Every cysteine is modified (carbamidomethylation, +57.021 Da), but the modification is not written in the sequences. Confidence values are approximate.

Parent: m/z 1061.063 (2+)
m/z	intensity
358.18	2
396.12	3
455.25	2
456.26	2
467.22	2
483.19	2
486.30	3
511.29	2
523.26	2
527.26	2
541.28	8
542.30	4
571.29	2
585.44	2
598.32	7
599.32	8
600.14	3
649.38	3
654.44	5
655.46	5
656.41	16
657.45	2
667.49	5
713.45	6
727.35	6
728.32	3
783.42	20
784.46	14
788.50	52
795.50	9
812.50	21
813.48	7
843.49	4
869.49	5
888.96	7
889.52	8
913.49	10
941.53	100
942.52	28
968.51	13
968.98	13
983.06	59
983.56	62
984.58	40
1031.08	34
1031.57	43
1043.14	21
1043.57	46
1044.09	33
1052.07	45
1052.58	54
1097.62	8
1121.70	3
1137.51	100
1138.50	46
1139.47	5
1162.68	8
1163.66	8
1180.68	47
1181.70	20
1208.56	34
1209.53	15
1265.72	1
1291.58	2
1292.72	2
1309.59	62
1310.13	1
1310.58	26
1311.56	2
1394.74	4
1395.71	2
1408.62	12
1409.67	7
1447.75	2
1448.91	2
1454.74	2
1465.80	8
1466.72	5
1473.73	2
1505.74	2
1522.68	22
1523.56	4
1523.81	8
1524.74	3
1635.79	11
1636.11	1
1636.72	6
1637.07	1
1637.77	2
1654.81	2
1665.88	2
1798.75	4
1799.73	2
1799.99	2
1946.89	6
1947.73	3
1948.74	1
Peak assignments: 941.53 = b9+, 1180.68 = y11+, 1052.07 = p-H2O++, 942.52 = b9+ isotope, 812.50 = y8-H2O+, 1181.70 = y11+ isotope, 656.41 = b6+, 1408.62 = y13+, 913.49 = a9+, 1162.68 = y11-H2O+, 1465.80 = y14+, 1097.62 = b10+, 1409.67 = y13+ isotope, 713.45 = b7+, 1946.89 = b19+, 667.49 = y7+, 1466.72 = y14+ isotope, 1947.73 = b19+ isotope, 649.38 = y7-H2O+, 657.45 = b6+ isotope, 1291.58 = b12+, 456.26 = b4+, 1454.74 = b13+, 1292.72 = b12+ isotope
Hits:
- LGREAEGLDRPPYPGPLGAR - good
Calculated mass: 2120.1127 Da; Intensity explained: 27%; Cleavages seen: 8 of 19; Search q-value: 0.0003; Observed mass: 2120.111 Da; Order not fixed by the main ion series: L1-E4, A5-E6, L8-D9, P14-A19

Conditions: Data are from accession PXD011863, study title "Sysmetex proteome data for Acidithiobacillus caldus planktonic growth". Sample source (organism): Acidithiobacillus caldus. The protease used was trypsin. Analysis was carried out on LTQ Orbitrap Elite. MS2 resolution: low (0.5 m/z tolerance).